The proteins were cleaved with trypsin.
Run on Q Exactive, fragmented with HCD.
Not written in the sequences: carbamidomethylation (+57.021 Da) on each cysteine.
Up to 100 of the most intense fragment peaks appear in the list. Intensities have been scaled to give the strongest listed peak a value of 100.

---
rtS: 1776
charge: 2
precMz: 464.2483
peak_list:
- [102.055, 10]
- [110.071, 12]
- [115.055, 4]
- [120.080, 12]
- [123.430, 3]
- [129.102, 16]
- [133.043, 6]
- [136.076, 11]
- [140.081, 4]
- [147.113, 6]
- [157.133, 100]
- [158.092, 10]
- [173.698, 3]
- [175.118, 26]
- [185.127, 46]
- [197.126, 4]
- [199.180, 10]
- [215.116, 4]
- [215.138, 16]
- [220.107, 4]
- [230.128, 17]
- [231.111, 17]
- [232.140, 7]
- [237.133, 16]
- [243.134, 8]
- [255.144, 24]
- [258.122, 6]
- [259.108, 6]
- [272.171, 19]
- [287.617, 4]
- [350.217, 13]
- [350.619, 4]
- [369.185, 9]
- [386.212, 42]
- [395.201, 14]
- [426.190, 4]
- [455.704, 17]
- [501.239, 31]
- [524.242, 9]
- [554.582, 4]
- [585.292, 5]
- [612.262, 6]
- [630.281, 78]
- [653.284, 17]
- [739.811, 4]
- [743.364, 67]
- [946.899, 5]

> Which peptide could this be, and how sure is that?
ALIEDNPR (very strong, 99%)

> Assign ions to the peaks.
175.118 = y1, 272.171 = y2, 386.212 = y3, 501.239 = y4, 630.281 = y5, 743.364 = y6, 185.127 = b2, 158.092 = y1-NH3, 255.144 = y2-NH3, 369.185 = y3-NH3, 157.133 = a2, 215.138 = internal-IE-CO, 243.134 = internal-IE, 102.055 = immonium E

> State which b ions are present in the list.
b2.

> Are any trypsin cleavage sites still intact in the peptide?
None present.

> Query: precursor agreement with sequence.
The calculated m/z equals 464.2483; accordingly, the error equals -0.1 ppm.

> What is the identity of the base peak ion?
The annotation at m/z 157.133 is a2, which stands for the first 2 residues (AL), charge 1+, minus CO.